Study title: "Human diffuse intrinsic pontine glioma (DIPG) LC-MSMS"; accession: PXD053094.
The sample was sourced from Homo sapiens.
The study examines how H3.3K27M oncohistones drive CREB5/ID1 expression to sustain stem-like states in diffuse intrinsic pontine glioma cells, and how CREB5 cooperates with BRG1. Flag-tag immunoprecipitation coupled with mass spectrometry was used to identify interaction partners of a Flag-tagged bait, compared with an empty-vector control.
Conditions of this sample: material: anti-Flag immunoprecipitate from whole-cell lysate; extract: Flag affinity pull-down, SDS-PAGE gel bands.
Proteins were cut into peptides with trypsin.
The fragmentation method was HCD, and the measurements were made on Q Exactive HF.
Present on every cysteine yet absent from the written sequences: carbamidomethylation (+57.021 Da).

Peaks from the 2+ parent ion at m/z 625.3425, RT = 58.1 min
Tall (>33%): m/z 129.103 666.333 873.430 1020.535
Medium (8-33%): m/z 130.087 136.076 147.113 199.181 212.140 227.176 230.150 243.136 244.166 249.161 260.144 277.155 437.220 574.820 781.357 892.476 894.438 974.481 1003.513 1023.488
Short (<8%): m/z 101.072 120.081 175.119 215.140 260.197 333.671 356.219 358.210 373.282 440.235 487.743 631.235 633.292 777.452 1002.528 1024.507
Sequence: TKQDFQELIK (0.99)
Mods: none
Calculated monoisotopic mass: 1248.6714 Da
Intensity explained: 44%
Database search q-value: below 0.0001
Residues whose order the peaks leave open: F5-E7
Fragment assignments: y1 at 147.113, y2 at 260.197, y3 at 373.282, y6 at 777.452, y7 at 892.476, y8 at 1020.535, y9^2 at 574.820, b2 at 230.150, b3 at 358.210, y1-18 at 129.103, y1-17 at 130.087, y8-18 at 1002.528, y8-17 at 1003.513, b2-18 at 212.140, int ELI at 356.219, immonium Q at 101.072, immonium F at 120.081